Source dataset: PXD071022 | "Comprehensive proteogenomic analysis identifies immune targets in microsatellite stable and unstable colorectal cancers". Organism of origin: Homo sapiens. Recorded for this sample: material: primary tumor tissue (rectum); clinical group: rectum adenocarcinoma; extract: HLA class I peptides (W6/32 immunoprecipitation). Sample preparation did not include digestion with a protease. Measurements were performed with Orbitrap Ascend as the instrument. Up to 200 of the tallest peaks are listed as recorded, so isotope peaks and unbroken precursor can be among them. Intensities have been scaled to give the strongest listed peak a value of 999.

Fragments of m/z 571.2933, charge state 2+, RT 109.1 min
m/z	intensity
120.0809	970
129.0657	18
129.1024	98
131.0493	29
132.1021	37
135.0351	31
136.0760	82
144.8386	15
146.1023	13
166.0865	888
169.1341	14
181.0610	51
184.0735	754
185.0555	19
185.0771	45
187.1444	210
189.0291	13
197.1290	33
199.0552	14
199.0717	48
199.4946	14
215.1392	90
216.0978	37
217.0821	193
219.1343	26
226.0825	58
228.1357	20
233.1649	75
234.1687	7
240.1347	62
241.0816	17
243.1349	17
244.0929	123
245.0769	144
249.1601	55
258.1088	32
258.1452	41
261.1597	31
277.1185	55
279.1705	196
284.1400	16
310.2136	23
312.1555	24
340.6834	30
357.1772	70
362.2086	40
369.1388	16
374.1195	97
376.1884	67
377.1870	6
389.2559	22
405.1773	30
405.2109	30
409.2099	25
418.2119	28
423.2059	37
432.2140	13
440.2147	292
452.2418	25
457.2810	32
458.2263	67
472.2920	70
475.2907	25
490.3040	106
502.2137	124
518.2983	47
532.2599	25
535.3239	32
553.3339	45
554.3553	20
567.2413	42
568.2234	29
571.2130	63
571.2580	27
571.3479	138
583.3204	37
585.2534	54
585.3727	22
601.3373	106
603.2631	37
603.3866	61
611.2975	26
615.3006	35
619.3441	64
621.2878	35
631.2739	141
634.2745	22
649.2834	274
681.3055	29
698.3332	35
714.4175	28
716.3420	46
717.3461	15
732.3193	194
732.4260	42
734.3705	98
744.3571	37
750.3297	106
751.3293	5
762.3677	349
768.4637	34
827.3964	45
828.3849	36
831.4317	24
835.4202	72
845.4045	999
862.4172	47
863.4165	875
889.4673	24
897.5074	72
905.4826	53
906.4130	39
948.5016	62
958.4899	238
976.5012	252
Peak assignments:
166.0865	y(1)
279.1705	y(2)
768.4637	y(6)
897.5074	y(7)
245.0769	b(2)
374.1195	b(3)
502.2137	b(4)
649.2834	b(5)
762.3677	b(6)
863.4165	b(7)
432.2140	b(7) 2+
976.5012	b(8)
261.1597	y(2)-H2O
362.2086	y(3)-H2O
475.2907	y(4)-H2O
631.2739	b(5)-H2O
744.3571	b(6)-H2O
845.4045	b(7)-H2O
423.2059	b(7)-H2O 2+
958.4899	b(8)-H2O
217.0821	a(2)
621.2878	a(5)
734.3705	a(6)
835.4202	a(7)
948.5016	a(8)
187.1444	IT-CO internal
197.1290	IT-H2O internal
215.1392	IT internal
240.1347	EK-H2O internal
258.1452	EK internal
389.2559	KFI internal
405.2109	EKF internal
490.3040	KFIT internal
518.2983	EKFI internal
120.0809	F immonium
Putative IDs:
1) DEEKFITIF (confident)
PTMs: none | Formula: C54H80N10O17 | Precursor mass error: +1.5 ppm | Bonds covered: 7 of 8 | From protein: Annexin A5 (ANXA5, P08758) | Protein positions: 190-198 | Species: Homo sapiens | Neutral mass: 1140.572 Da